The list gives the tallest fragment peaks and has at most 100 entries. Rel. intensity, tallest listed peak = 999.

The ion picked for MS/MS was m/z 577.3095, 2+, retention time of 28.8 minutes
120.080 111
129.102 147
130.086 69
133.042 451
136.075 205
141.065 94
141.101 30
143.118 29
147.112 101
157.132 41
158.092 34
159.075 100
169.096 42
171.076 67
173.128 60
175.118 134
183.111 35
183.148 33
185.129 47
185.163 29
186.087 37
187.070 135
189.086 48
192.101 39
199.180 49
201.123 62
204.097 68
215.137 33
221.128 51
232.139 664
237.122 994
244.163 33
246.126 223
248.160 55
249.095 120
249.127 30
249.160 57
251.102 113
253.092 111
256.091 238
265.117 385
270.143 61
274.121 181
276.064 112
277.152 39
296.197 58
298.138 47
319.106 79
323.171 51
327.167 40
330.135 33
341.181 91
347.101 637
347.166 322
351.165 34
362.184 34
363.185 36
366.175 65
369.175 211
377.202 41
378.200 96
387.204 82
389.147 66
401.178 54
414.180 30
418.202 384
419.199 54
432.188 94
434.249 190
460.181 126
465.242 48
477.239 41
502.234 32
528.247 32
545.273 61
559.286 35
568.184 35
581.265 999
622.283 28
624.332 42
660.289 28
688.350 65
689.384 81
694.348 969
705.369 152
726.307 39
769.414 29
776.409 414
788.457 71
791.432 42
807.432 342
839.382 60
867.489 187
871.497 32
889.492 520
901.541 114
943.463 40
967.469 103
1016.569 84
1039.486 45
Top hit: TYLAQSLETK (secure)
Mods: none | Chemical formula: C51H84N12O18 | Monoisotopic mass: 1152.6027 Da | Mass error: +1.6 ppm | Matched intensity: 24% | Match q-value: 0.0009 | Protein: Membrane-associated protein gex-3 (gex-3, P55163) | Position in protein: 707-716 | Organism: Caenorhabditis elegans | Measured neutral mass: 1152.604 Da | Residues whose order the peaks leave open: T1-Y2, Q5-L7
Fragment ions:
129.10  y1-H2O
130.09  y1-NH3
136.08  immonium Y
147.11  y1
237.12  a2
248.16  y2
265.12  b2
377.20  y3
378.20  b3
559.29  b5-H2O
688.35  y6-NH3
705.37  y6
776.41  y7
889.49  y8

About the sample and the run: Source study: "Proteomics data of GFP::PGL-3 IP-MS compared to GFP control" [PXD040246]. The sample material stems from Caenorhabditis elegans. Sample details: material: embryos; treatment: heat stress (26 °C); extract: GFP-Trap immunoprecipitation. Digestion: trypsin. Measured on Orbitrap Exploris 480 (HCD).